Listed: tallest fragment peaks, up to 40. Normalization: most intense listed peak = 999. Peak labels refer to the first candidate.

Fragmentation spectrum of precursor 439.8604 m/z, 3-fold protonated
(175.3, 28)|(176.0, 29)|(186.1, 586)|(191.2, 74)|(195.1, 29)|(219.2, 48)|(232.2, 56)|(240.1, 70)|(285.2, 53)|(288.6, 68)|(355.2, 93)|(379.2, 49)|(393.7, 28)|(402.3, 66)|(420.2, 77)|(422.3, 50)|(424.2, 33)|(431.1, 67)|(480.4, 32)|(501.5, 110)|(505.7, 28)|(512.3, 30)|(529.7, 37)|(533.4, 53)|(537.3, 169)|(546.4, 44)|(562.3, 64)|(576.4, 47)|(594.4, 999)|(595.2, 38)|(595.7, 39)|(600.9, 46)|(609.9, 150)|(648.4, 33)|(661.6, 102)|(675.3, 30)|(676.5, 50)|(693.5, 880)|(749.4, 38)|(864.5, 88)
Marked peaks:
y1 +R	175.3
y3 +MN	420.2
y4 +I	533.4
y5 +D	648.4
y6 +T	749.4
y7 +D	864.5
y8++ +H	501.5
y10++ +C(cam)G	609.9
b5++	285.2
y3-H2O	402.3
a2	232.2
Interpretation: VC(cam)GHDTDIMNR [0.90]
Modified residues: carbamidomethylation on C2
Matched intensity: 16%
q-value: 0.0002
Protein match: Chromatin assembly factor 1 subunit A (Chaf1a, Q9QWF0)
Residues: 504-514
Organism: Mus musculus
Neutral mass: 1316.559 Da
Order taken from the database: C2-G3, M9-N10

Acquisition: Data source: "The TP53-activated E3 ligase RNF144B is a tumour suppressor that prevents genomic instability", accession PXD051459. Sample source (organism): Mus musculus. Recorded for this sample: material: oncogene-expressing (E1A, HRas G12V) mouse embryonic fibroblasts; genotype: Rnf144b knockdown (shRNA); medium: DMEM with 10% FBS. Proteolysis was carried out with trypsin. Mass spectrometer: Orbitrap Eclipse. Fragmentation method: HCD. Fragment tolerance: 0.5 m/z.